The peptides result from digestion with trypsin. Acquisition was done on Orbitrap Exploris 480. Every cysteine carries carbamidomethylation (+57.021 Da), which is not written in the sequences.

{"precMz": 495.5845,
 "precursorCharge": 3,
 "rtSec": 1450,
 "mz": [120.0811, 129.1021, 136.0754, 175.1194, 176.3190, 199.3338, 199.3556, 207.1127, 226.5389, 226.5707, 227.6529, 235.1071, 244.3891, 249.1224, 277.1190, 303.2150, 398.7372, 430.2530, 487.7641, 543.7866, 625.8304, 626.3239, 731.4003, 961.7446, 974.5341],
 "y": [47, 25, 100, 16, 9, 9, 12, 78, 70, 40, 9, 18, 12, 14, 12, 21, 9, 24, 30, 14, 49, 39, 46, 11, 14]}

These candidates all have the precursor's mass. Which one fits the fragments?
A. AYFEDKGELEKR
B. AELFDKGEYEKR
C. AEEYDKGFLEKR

It's A: AYFEDKGELEKR.

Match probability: 0.99
Interpreted peaks: 175.1194 y1, 303.2150 y2, 731.4003 y6, 430.2530 y7^2, 974.5341 y8, 487.7641 y8^2, 625.8304 y10^2, 235.1071 b2, 207.1127 a2, 249.1224 int FE-CO, 277.1190 int FE, 120.0811 F immonium, 136.0754 Y immonium